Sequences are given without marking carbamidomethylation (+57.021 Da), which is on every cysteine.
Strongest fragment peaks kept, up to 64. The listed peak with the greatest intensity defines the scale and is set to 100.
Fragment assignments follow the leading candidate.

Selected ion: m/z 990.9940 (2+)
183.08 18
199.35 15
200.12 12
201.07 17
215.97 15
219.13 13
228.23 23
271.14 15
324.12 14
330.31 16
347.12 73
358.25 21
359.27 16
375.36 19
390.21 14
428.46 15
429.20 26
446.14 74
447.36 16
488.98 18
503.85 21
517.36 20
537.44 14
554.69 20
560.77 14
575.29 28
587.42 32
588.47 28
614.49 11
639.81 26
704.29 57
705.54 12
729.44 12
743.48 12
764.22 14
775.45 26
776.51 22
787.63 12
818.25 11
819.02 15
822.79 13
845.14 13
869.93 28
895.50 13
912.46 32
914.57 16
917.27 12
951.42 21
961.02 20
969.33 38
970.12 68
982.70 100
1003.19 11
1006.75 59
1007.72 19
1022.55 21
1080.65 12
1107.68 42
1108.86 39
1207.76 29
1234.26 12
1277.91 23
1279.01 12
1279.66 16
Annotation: 517.36: y5; 1006.75: y10; 503.85: y10 2+; 1107.68: y11; 1277.91: y13; 818.25: y16 2+; 912.46: y18 2+; 215.97: b2; 347.12: b3; 446.14: b4; 575.29: b5; 704.29: b6; 775.45: b7; 1007.72: y10 isotope; 1279.01: y13 isotope
Sequences that fit:
1) [+43.0058]-DGMVEEAVTPAHIAGVVSR: 90%
Modifications: carbamylation on the N-terminus
Cleavages seen: 10 of 18
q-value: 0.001
Measured neutral mass: 1979.973 Da
Residues whose order the peaks leave open: P10-A14, G15-R19

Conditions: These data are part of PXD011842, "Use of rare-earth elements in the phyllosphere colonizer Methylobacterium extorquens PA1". The sample is from Methylorubrum extorquens PA1. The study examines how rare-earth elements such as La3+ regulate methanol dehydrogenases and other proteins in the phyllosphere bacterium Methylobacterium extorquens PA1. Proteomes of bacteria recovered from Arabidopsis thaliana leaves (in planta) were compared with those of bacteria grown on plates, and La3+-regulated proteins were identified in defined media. Sample details: strain: PA1; material: bacterial cells. Digestion of the proteins employed trypsin. Instrument used: Orbitrap Fusion. Fragmentation used: HCD. Fragments were measured at unit resolution, so match them within 0.5 m/z.